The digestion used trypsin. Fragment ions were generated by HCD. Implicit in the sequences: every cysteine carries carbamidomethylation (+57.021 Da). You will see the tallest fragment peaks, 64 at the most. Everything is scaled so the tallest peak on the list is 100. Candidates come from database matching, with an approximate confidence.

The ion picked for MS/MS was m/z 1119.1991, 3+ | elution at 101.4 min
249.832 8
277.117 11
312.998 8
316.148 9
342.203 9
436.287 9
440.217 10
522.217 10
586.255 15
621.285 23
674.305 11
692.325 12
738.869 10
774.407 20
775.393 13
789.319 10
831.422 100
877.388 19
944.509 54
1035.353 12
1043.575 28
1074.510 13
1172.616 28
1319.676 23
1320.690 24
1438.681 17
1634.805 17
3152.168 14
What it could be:
#1 YSAEAVANATEVTEDGIEDAFEVIGEQAEAVK [90%]
Modified residues: none
Elemental formula: C144H223N35O57
Theoretical neutral mass: 3354.5627 Da
Precursor error: +3.8 ppm
Intensity explained: 73%
Bond coverage: 11 of 31
Matched peaks: 277.117 (internal FE); 342.203 (internal EVI); 522.217 (b(5)); 621.285 (b(6)); 674.305 (b(7)-H2O); 692.325 (b(7)); 774.407 (y(7)); 831.422 (y(8)); 877.388 (b(9)); 944.509 (y(9)); 1043.575 (y(10)); 1172.616 (y(11)); 1319.676 (y(12)); 1320.690 (y(12) M+1); 1634.805 (y(15))